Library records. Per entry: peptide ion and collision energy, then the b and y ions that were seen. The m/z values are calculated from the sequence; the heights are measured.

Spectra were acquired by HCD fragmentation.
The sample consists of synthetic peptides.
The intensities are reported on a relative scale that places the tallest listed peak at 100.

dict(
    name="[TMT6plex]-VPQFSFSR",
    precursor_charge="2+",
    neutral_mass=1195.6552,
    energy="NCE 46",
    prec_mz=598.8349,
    msms=[(175.1190, 66, "y1"), (262.1510, 16, "y2"), (329.2386, 100, "b1"), (409.2194, 11, "y3"), (426.2914, 6, "b2"), (496.2514, 16, "y4"), (554.3500, 50, "b3"), (643.3198, 20, "y5"), (701.4184, 12, "b4"), (771.3784, 11, "y6"), (788.4504, 6, "b5"), (868.4312, 66, "y7")]
)

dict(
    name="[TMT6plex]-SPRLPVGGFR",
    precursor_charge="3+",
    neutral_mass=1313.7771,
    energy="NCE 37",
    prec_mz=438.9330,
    msms=[(175.1190, 31, "y1"), (285.6817, 56, "b3²⁺"), (316.6794, 8, "y6²⁺"), (317.2022, 42, "b1"), (322.1874, 2, "y2"), (342.2237, 7, "b4²⁺"), (379.2088, 4, "y3"), (390.7501, 3, "b5²⁺"), (436.2303, 56, "y4"), (440.2843, 3, "b6²⁺"), (451.2720, 2, "y8²⁺"), (468.7950, 10, "b7²⁺"), (497.3058, 37, "b8²⁺"), (499.7983, 19, "y9²⁺"), (535.2987, 35, "y5"), (570.8400, 12, "b9²⁺"), (632.3515, 100, "y6"), (745.4355, 23, "y7"), (993.6043, 4, "b8")]
)

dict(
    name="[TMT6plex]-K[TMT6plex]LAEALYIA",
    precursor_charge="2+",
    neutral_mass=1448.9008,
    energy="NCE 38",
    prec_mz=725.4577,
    msms=[(203.1390, 5, "y2"), (450.7996, 31, "b4²⁺"), (486.3181, 81, "b5²⁺"), (542.8602, 100, "b6²⁺"), (587.4281, 3, "b1"), (624.3918, 34, "b7²⁺"), (680.9338, 3, "b8²⁺"), (700.5121, 1, "b2"), (771.5493, 2, "b3"), (900.5919, 5, "b4"), (971.6290, 10, "b5"), (1084.7130, 9, "b6"), (1247.7764, 4, "b7")]
)